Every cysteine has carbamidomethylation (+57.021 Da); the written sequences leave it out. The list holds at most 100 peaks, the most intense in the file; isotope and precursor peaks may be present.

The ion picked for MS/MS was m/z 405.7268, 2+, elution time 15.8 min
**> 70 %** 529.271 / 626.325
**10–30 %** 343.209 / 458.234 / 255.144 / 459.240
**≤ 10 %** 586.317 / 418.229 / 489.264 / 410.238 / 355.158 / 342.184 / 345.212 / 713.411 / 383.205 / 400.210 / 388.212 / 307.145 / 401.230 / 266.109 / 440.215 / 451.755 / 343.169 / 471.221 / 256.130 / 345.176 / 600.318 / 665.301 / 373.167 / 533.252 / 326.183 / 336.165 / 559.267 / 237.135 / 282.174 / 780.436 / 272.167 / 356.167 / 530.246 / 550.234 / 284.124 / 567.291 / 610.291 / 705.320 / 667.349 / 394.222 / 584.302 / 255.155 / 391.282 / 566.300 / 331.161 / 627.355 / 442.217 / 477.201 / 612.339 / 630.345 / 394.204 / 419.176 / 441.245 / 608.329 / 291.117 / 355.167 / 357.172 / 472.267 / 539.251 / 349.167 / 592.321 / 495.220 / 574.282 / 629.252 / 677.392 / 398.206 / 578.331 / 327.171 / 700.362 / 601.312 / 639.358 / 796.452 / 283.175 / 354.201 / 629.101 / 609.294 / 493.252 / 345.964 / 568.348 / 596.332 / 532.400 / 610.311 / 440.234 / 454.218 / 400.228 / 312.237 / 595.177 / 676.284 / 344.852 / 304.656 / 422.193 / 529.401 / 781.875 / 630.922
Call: ALPADAPR
Est. probability: 0.90
Other possibilities: none
Modified residues: none
Calculated mass: 809.4396 Da
Intensity explained: 69%
Order not fixed by the main ion series: A1-L2, P7-R8
Ions assigned: y2-NH3 at 255.144, y5-H2O++ at 256.130, y2 at 272.167, PAD internal at 284.124, y6-H2O++ at 304.656, y3-NH3 at 326.183, y3 at 343.209, PADA internal at 355.158, y4 at 458.234, y4 13C at 459.240, y5 at 529.271, y6-NH3 at 609.294, y6 at 626.325
Further peaks fit a co-eluting peptide: SLIGEKPAPSSK [z=3] - y4 at 418.229, y5 at 489.264, y6 at 586.317, b8 at 796.452

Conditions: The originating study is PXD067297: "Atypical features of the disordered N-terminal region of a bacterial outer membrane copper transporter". The sample material stems from Caulobacter vibrioides NA1000. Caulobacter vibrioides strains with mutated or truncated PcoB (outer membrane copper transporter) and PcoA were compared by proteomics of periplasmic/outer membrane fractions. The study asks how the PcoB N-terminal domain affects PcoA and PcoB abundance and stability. Sample details: strain: NA1000; medium: PYE. Proteolysis: trypsin. Data acquired on timsTOF Pro.